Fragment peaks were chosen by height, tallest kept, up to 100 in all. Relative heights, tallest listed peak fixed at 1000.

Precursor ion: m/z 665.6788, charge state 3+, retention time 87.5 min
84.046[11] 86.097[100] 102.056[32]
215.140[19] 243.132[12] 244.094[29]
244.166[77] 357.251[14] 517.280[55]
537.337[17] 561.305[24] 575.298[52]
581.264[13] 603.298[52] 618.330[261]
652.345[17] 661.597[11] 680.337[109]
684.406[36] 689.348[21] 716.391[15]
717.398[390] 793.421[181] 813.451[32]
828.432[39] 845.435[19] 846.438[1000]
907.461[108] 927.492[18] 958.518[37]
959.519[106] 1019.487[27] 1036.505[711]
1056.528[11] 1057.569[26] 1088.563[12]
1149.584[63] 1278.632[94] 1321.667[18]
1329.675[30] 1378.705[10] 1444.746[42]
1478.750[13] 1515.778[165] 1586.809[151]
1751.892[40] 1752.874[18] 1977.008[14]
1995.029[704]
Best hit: GGEISHVLNEIEVTC(+57.02)LPK
Assignment confidence: secure
Runners-up: nothing close
Modifications: carbamidomethylation on C15
Molecular formula: C86H143N23O29S
Intensity explained: 84%
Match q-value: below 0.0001
Protein match: Large ribosomal subunit protein bL25 (rplY, A0A5E7WAC1)
Location: 121-138
Organism: Pseudomonas fluorescens
Precursor neutral mass: 1994.015 Da
Stretches of unproven order: G1-E3, I4-H6, P17-K18
Assignments: 244.166 y2, 357.251 y3, 517.280 y4, 618.330 y5, 717.398 y6, 846.438 y7, 959.519 y8, 1088.563 y9, 244.094 b3, 581.264 b6, 680.337 b7, 793.421 b8, 907.461 b9, 1036.505 b10, 1149.584 b11, 575.298 b11^2, 1278.632 b12, 689.348 b13^2, 1478.750 b14, 828.432 y7-18, 1019.487 b10-17, 652.345 a7, 1995.029 prec, 215.140 internal-EI-28, 243.132 internal-EI, 86.097 imm L/I, 102.056 imm E

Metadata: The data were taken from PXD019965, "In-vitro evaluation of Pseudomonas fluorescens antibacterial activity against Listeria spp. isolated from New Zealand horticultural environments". The specimen is from Pseudomonas fluorescens. Conditions of this sample: material: cells; medium: BHI broth; time: 24 h growth; extract: whole-cell lysate, tryptic digest. Proteins were digested with trypsin. The instrument used was TripleTOF 6600.